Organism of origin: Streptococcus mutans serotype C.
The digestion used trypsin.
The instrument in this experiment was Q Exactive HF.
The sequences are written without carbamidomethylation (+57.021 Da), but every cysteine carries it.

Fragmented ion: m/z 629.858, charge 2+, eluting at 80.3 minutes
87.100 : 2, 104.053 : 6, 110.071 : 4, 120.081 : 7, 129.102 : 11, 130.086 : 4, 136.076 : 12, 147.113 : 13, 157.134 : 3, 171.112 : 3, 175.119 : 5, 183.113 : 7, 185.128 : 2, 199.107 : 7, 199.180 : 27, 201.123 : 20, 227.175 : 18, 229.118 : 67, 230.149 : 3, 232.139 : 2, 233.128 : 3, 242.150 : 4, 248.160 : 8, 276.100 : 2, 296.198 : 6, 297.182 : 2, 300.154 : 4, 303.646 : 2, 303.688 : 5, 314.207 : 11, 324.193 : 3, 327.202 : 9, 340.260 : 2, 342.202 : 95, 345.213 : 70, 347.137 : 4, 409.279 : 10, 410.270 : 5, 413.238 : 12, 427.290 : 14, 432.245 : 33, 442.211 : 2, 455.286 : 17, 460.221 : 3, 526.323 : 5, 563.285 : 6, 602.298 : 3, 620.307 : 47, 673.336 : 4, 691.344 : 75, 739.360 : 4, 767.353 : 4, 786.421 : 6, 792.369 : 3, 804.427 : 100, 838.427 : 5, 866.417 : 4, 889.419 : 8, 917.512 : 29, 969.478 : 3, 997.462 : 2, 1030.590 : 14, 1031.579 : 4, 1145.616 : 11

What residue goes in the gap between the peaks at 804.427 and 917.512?
The spacing of 113.085 matches leucine or isoleucine (L/I), whose residue mass is 113.084.

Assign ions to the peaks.
- y1, 147.113
- y2, 248.160
- y3, 345.213
- y4, 432.245
- y5, 563.285
- y6, 620.307
- y7, 691.344
- y8, 804.427
- y9, 917.512
- y10, 1030.590
- y11, 1145.616
- b2, 229.118
- b3, 342.202
- b4, 455.286
- y1-H2O, 129.102
- y1-NH3, 130.086
- y2-H2O, 230.149
- y3-H2O, 327.202
- y6-H2O, 602.298
- y7-H2O, 673.336
- y8-H2O, 786.421
- b3-H2O, 324.193
- a2, 201.123
- a3, 314.207
- a4, 427.290
- internal IA-CO, 157.134
- internal PT-CO, 171.112
- internal IA, 185.128
- internal PT, 199.107
- internal LI-CO, 199.180
- internal LI, 227.175
- internal IAG, 242.150
- internal GMS, 276.100
- internal LII, 340.260
- internal AGMS, 347.137
- immonium M, 104.053

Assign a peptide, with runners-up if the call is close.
{"IDLIIAGMSPTK": 0.99}

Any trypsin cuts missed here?
Missed sites: 0.

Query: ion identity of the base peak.
The annotation at m/z 804.427 is y8, which stands for the last 8 residues (IAGMSPTK), charge 1+.

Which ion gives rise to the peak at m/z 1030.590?
The peak at m/z 1030.590 belongs to y10, i.e. the last 10 residues (LIIAGMSPTK), charge 1+.